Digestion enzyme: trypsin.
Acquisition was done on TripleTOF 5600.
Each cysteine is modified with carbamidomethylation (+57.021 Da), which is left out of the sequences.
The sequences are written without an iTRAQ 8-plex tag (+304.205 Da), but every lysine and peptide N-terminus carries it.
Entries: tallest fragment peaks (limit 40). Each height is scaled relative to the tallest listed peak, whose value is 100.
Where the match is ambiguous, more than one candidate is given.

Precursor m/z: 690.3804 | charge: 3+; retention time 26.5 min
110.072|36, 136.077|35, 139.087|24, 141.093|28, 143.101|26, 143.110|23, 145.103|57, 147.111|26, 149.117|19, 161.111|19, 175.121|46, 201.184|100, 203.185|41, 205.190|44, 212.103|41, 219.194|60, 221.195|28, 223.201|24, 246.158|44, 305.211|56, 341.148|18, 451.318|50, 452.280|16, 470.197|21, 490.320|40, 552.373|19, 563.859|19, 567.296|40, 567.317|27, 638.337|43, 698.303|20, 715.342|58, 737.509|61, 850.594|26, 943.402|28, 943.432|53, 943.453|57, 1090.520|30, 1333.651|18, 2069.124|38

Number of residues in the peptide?
Number of residues: 12.

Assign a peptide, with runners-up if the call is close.
1. KIEFPMPNEEAR (confidence 99%)

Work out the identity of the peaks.
y1 +R	175.121
y2 +A	246.158
y6	715.342
y8 +PM	943.432
y9 +F	1090.520
b1 +K	737.509
b2 +I	850.594
b3++ +E	490.320
b4++ +F	563.859
y6-NH3	698.303
precursor	2069.124
PNE internal	341.148
cleaved tag	305.211

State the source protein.
AAA+ ATPase domain-containing protein (PSMC3, A0ABI7ZBW6), residues 351 to 362.